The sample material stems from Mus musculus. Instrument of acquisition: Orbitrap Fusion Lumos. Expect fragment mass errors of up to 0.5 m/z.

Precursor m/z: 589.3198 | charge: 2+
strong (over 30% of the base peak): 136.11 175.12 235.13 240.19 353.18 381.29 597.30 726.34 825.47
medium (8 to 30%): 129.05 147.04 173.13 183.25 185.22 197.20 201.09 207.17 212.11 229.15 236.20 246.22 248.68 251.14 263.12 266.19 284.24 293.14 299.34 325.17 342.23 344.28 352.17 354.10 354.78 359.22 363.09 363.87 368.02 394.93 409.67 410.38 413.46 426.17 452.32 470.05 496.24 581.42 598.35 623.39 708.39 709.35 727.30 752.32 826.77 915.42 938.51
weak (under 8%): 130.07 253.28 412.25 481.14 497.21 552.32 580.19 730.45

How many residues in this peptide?
It contains 10 residues.

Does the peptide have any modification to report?
Yes (ammonia loss on the N-terminus).

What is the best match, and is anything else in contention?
{"[-17.0265]-QQLVETHLAR": "very high, 99%"}

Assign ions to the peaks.
175.12 is y1 | 212.11 is a2 | 229.15 is y2-NH3 | 240.19 is b2 | 246.22 is y2 | 299.34 is y5^2+ | 325.17 is a3 | 342.23 is y3-NH3 | 353.18 is b3 | 354.10 is b3 M+1 | 359.22 is y3 | 413.46 is y7^2+ | 452.32 is b4 | 496.24 is y4 | 497.21 is y4 M+1 | 597.30 is y5 | 598.35 is y5 M+1 | 708.39 is y6-H2O | 726.34 is y6 | 727.30 is y6 M+1 | 825.47 is y7 | 915.42 is b8-NH3 | 938.51 is y8

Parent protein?
Amyloid beta precursor like protein 2 (Aplp2, Q06335), residues 394 to 403.